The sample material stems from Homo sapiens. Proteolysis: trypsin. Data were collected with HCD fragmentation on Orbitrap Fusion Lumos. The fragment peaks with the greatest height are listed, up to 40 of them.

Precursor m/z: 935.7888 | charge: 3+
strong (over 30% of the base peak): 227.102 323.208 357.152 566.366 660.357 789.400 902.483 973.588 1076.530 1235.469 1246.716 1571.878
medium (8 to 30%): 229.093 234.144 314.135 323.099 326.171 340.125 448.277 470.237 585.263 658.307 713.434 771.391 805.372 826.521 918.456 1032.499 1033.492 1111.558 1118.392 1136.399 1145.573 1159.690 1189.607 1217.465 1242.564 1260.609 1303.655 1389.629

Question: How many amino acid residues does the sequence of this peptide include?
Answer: A total of 24 residues.

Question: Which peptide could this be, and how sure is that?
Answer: NNQLDPTSKEDFLNIC(pam)IEPDTISK (prob. 90%)

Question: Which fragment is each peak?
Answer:
| m/z | ion |
|---|---|
| 227.102 | int EP |
| 229.093 | b2+ |
| 234.144 | y2+ |
| 314.135 | int DPT |
| 326.171 | int LDP |
| 340.125 | b3-NH3+ |
| 357.152 | b3+ |
| 448.277 | y4+ |
| 470.237 | b4+ |
| 585.263 | b5+ |
| 658.307 | int PTSKED |
| 660.357 | y6+ |
| 771.391 | y7-H2O+ |
| 789.400 | y7+ |
| 902.483 | y8+ |
| 1076.530 | y9+ |
| 1189.607 | y10+ |
| 1242.564 | b11+ |
| 1303.655 | y11+ |
| 1389.629 | b12+ |

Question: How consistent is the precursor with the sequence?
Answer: The calculated m/z equals 935.7919; accordingly, the error equals -3.3 ppm.

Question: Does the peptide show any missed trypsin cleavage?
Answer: 1, after K9.

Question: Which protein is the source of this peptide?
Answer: Acylglycerol kinase, mitochondrial (AGK, Q53H12), residues 319 to 342.